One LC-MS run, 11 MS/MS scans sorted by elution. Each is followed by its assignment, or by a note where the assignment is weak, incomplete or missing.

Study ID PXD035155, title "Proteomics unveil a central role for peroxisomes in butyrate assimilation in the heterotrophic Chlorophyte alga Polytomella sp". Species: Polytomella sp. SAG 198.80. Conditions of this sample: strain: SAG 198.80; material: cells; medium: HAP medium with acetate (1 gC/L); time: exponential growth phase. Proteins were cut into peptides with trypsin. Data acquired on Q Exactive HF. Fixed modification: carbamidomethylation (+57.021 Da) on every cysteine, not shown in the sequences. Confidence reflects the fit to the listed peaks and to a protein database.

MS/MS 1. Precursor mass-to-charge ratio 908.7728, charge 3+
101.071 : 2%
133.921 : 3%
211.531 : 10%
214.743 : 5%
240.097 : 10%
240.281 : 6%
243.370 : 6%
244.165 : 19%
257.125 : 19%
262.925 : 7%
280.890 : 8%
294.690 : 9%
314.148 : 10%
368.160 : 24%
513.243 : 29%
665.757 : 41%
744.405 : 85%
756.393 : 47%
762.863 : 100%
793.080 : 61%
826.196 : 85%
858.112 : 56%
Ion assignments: 244.17 (y2+), 756.39 (y6+), 314.15 (b3+), 513.24 (b5+), 101.07 (Q immonium)
Rank 1: NAQQASQQQSASQQQQQVQQQQPK
Conf.: possible, 60%
Other contenders: none found
Neutral mass: 2723.297 Da

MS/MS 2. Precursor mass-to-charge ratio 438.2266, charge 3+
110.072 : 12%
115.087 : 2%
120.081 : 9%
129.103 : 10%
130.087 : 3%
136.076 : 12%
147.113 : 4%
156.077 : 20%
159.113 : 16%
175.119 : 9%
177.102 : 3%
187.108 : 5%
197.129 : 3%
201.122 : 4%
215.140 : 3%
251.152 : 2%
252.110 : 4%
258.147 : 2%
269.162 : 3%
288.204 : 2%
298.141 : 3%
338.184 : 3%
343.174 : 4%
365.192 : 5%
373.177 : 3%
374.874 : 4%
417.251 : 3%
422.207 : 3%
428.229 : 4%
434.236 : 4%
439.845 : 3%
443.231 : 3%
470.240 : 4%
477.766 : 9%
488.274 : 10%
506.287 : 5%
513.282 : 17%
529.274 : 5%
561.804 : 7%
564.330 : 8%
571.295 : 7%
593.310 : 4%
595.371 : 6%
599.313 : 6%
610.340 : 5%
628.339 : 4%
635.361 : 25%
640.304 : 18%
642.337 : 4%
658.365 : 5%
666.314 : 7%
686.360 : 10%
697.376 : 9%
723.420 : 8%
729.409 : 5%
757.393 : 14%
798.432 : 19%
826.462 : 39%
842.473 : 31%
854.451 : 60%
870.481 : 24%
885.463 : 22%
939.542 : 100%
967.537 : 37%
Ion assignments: 175.12 (y1+), 417.25 (y3+), 564.33 (y4+), 635.36 (y5+), 798.43 (y6+), 885.46 (y7+), 443.23 (y7++), 434.24 (y7-H2O++), 470.24 (y8-NH3++), 115.09 (a2+), 120.08 (F immonium), 136.08 (Y immonium)
Rank 1: AAVDASYAFNKR
Conf.: likely, 80%
Other contenders: none found
Neutral mass: 1311.658 Da

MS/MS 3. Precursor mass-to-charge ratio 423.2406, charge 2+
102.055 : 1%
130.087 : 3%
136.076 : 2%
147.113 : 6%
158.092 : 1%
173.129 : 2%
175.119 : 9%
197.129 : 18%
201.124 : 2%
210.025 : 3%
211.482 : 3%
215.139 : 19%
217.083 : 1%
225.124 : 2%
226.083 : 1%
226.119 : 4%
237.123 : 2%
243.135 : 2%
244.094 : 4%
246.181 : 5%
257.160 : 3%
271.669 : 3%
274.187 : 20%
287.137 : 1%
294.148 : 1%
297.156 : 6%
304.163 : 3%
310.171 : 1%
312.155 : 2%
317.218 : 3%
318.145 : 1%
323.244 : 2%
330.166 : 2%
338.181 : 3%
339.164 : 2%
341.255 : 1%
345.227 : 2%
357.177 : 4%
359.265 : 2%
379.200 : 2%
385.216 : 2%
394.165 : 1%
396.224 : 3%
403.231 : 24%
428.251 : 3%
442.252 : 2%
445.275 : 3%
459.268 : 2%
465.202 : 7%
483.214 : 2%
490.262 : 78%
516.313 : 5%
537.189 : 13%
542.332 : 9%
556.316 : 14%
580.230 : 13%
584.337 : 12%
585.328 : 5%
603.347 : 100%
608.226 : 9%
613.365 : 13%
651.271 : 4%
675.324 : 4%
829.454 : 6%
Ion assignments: 175.12 (y1+), 274.19 (y2+), 403.23 (y3+), 490.26 (y4+), 603.35 (y5+), 243.14 (b2+), 158.09 (y1-NH3+), 257.16 (y2-NH3+), 385.22 (y3-H2O+), 237.12 (y4-NH3++), 225.12 (b2-H2O+), 102.06 (a1+), 215.14 (a2+), 173.13 (LS-CO internal), 201.12 (LS internal), 217.08 (SE internal), 312.16 (LSE-H2O internal), 330.17 (LSE internal)
Rank 1: EILSEVR
Conf.: probable, 90%
Other contenders: none found
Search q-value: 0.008
Neutral mass: 844.467 Da

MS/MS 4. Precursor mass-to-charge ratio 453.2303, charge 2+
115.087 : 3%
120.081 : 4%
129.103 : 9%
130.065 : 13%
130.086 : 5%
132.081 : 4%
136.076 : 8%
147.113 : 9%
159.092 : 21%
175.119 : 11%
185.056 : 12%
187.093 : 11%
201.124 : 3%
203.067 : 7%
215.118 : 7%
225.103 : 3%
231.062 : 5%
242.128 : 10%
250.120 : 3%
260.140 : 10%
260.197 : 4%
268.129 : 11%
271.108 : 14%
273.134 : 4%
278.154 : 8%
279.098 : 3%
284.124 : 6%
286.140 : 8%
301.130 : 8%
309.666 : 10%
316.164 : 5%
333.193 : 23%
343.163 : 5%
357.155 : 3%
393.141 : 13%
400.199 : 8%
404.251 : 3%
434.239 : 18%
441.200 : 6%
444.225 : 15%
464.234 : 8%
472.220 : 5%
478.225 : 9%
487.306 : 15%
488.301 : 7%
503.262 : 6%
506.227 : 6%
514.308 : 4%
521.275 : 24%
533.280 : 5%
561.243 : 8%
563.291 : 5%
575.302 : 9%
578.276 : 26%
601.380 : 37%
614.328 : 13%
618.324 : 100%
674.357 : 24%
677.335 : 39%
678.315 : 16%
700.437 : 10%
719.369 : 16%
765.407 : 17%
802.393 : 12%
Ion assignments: 147.11 (y1+), 333.19 (y2+), 434.24 (y3+), 521.28 (y4+), 618.32 (y5+), 309.67 (y5++), 719.37 (y6+), 472.22 (b4+), 129.10 (y1-H2O+), 130.09 (y1-NH3+), 316.16 (y2-NH3+), 503.26 (y4-H2O+), 260.14 (a2+), 444.23 (parent-H2O++), 268.13 (TPS-H2O internal), 286.14 (TPS internal), 159.09 (W immonium)
Rank 1: WTPSTWK
Conf.: probable, 95%
Other contenders: none found
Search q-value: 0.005
Neutral mass: 904.446 Da

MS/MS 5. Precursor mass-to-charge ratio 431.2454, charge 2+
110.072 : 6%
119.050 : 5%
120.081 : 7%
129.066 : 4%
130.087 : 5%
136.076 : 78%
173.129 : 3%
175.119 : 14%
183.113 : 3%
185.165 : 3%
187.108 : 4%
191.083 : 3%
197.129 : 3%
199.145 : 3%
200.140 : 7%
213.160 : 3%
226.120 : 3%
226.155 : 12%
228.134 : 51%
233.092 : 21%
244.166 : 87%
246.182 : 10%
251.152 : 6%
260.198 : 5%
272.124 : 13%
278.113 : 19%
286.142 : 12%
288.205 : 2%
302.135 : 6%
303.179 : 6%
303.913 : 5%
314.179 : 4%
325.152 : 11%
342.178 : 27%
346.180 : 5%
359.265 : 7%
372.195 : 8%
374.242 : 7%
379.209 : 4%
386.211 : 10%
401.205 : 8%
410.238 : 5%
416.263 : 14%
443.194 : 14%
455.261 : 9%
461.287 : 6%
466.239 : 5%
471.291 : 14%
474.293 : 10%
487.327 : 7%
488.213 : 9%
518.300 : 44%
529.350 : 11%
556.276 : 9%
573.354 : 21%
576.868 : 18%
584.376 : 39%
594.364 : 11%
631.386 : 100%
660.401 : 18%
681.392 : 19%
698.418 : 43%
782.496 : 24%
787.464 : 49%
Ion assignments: 246.18 (y2+), 359.27 (y3+), 487.33 (y4+), 244.17 (y4++), 584.38 (y5+), 278.11 (b2+), 130.09 (y1-NH3+), 136.08 (Y immonium)
Rank 1: NYPQLVK
Conf.: unlikely, 30%
Other contenders: none found
Neutral mass: 860.476 Da

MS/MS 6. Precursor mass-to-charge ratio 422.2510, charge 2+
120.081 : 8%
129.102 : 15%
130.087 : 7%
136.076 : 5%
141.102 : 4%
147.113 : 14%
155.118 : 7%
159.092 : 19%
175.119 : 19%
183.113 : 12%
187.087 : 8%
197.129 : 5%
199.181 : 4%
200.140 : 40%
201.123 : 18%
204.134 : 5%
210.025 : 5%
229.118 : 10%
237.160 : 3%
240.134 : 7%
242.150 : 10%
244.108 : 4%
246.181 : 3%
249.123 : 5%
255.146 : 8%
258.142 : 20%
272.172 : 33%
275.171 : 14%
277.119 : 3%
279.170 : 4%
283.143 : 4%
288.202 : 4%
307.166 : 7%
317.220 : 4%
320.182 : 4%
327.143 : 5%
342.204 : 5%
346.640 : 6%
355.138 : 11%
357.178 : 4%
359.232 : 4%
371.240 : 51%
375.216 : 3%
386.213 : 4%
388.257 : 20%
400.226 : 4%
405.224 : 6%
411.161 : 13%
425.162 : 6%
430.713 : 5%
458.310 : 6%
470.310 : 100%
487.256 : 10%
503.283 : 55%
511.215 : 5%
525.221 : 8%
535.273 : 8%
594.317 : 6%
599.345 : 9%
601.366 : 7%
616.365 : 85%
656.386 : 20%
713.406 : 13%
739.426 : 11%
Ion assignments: none
Rank 1: unidentified
Neutral mass: 842.487 Da

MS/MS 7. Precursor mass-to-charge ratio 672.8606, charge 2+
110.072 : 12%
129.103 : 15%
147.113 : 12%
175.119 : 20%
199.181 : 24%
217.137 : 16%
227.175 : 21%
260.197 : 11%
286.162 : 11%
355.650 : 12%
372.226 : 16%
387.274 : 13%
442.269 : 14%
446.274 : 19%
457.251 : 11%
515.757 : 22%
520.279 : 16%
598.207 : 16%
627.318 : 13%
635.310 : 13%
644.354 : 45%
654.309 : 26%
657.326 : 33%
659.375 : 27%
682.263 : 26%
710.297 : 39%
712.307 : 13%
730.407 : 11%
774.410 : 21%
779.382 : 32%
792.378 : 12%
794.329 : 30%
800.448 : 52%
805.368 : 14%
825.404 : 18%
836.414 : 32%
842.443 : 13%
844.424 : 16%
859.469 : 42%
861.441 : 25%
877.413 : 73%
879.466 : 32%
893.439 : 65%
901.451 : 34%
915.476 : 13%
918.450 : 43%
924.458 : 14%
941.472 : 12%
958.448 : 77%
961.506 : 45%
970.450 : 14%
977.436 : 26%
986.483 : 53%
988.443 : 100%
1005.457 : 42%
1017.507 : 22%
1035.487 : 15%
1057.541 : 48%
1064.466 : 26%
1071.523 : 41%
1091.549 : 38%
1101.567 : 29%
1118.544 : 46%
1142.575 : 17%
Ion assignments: 175.12 (y1+), 387.27 (y3+), 730.41 (y6+), 859.47 (y7+), 1101.57 (y9+), 958.45 (b8+), 1071.52 (b9+), 825.40 (b7-H2O+)
Rank 1: SRIEEVEDLVR
Conf.: likely, 65%
Other contenders: none found
Neutral mass: 1343.707 Da

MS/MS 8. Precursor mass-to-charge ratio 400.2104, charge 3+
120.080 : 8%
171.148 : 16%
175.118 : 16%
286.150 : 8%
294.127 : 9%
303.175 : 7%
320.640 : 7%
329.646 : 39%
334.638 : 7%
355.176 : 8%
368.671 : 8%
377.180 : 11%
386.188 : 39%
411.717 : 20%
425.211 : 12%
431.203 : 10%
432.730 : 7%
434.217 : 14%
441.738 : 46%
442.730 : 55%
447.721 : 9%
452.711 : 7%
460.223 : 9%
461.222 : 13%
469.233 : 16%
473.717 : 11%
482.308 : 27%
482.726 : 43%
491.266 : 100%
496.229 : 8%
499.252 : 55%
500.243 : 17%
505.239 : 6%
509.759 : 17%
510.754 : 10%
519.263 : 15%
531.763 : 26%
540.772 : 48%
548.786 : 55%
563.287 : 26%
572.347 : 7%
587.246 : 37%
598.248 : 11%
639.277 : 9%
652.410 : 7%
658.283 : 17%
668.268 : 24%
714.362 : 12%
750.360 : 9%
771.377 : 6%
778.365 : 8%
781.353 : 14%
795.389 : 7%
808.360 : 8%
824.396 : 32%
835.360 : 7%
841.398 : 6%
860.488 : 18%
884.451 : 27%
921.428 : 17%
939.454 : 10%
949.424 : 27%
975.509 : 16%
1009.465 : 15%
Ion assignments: none
Rank 1: unknown
Neutral mass: 1197.609 Da

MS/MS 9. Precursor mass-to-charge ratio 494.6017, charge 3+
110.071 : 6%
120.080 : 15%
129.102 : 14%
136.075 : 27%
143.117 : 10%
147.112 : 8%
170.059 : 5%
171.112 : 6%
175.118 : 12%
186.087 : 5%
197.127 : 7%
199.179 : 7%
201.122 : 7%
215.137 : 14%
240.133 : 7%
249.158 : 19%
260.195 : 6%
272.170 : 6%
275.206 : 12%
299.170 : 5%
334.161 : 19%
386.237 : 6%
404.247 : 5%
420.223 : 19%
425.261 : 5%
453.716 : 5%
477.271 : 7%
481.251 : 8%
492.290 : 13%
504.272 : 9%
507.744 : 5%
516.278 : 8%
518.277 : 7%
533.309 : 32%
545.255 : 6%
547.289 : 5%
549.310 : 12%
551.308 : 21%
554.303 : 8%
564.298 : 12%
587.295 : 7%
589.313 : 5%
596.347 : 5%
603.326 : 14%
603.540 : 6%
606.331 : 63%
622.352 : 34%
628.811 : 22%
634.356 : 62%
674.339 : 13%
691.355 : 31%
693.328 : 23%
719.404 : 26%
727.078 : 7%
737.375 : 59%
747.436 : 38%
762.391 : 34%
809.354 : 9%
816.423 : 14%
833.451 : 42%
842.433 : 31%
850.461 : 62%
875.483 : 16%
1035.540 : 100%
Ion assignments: none
Rank 1: none found
Neutral mass: 1480.783 Da

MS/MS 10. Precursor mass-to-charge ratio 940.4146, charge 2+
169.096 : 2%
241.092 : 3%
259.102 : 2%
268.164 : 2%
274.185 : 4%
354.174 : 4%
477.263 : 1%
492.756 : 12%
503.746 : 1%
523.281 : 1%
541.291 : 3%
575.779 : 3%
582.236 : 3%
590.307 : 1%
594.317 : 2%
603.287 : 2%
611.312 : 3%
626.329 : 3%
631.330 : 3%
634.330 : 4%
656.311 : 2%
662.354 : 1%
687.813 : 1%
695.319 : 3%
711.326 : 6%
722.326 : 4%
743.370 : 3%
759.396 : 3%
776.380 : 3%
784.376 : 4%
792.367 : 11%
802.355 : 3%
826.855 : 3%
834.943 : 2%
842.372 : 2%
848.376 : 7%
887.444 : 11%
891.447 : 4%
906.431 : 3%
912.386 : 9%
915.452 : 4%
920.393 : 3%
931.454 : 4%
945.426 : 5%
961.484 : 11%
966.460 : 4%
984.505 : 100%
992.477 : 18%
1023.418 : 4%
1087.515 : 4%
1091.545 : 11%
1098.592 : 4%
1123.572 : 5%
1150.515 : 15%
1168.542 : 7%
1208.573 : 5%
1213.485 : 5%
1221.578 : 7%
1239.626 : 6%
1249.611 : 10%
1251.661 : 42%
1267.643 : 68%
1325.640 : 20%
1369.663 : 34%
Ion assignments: none
Rank 1: unassigned
Neutral mass: 1878.815 Da

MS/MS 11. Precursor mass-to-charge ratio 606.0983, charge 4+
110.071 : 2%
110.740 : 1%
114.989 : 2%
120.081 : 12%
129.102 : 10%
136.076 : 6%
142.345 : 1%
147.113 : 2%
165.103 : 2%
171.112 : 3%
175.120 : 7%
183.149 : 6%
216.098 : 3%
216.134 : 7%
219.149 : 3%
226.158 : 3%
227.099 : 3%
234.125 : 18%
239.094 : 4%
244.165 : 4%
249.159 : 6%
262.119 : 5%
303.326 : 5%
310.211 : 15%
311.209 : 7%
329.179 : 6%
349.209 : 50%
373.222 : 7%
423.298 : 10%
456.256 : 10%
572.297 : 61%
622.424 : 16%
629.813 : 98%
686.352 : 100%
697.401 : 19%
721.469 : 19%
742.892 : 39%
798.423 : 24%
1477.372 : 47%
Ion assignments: none
Rank 1: not identified
Neutral mass: 2420.364 Da